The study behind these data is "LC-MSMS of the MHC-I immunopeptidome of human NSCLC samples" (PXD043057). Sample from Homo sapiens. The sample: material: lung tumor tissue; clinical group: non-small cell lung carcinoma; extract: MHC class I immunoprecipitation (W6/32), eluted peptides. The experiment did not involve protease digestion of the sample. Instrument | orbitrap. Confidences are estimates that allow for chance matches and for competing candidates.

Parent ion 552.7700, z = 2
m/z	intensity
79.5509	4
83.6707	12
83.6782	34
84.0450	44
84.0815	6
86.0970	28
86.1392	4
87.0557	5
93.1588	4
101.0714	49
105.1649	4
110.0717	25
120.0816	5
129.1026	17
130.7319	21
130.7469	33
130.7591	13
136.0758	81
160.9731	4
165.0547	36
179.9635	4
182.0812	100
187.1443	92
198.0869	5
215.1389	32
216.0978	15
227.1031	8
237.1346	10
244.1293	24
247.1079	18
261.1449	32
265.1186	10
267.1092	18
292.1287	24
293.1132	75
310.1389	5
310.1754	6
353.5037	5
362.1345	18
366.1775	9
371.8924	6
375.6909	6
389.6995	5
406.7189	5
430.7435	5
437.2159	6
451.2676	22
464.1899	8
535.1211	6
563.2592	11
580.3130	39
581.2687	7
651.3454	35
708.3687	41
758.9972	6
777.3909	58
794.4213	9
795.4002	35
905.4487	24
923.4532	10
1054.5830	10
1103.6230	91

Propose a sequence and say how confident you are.
TLVHEAGSQY
Reliability: near certain
Runners-up: n/a

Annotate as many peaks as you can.
| m/z | ion |
|---|---|
| 84.0450 | immonium E-H2O |
| 86.0970 | immonium L/I |
| 101.0714 | immonium Q |
| 110.0717 | immonium H |
| 136.0758 | immonium Y |
| 182.0812 | y1 |
| 187.1443 | a2 |
| 198.0869 | SQ-H2O internal |
| 215.1389 | b2 |
| 216.0978 | SQ internal |
| 237.1346 | VH internal |
| 267.1092 | HE internal |
| 292.1287 | y2-H2O |
| 293.1132 | y2-NH3 |
| 310.1389 | y2 |
| 366.1775 | VHE internal |
| 437.2159 | VHEA internal |
| 451.2676 | b4 |
| 580.3130 | b5 |
| 651.3454 | b6 |
| 708.3687 | b7 |
| 777.3909 | b8-H2O |
| 795.4002 | b8 |
| 905.4487 | b9-H2O |
| 923.4532 | b9 |

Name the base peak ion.
The peak at m/z 182.0812 is y1: the last residue (Y), charge 1+.

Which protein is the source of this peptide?
Uncharacterized protein KIAA1671 (KIAA1671, Q9BY89), residues 1529 to 1538.